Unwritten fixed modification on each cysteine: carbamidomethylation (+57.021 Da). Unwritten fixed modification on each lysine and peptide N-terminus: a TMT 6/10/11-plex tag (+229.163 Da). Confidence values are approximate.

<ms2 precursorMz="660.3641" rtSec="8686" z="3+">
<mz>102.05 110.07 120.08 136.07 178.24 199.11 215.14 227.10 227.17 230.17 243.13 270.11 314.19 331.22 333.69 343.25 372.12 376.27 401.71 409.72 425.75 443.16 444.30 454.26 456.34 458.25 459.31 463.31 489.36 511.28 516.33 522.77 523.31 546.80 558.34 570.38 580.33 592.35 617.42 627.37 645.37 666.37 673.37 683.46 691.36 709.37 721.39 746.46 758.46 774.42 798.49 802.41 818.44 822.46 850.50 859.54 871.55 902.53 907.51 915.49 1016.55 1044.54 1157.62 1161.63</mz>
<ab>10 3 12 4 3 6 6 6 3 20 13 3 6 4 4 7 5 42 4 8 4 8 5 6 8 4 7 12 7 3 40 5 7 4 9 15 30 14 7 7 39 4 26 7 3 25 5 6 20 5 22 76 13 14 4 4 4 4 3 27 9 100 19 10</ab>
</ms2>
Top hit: LINIDFTDPEESK
Assignment confidence: very strong
Could also be: none
PTMs: only the fixed ones; Chemical formula: C83[13C]8H145N17[15N]2O29; Bonds covered: 10 of 12; Protein's organism: Felis catus; Precursor neutral mass: 1978.070 Da; Order not shown by the fragments: F6-D8
Explained peaks: 102.05 (immonium E), 120.08 (immonium F), 230.17 (intact tag), 343.25 (b1), 376.27 (y1), 409.72 (y5 2+), 456.34 (b2), 463.31 (y2), 570.38 (b3), 592.35 (y3), 683.46 (b4), 721.39 (y4), 798.49 (b5), 818.44 (y5), 1161.63 (b8)
Another precursor seems to contribute: TLNDELEIIEGM(ox)K/3 at m/z 660.36, with 444.30 (b2), 523.31 (y2), 558.34 (b3), 580.33 (y3), 673.37 (b4), 709.37 (y4), 802.41 (b5), 822.46 (y5), 915.49 (b6), 1044.54 (b7), 1157.62 (b8)

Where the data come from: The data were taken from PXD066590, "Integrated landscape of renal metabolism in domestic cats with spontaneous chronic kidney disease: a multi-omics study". The specimen is from Felis catus. Proteins were cut into peptides with trypsin. For these measurements the instrument was Orbitrap Fusion Lumos.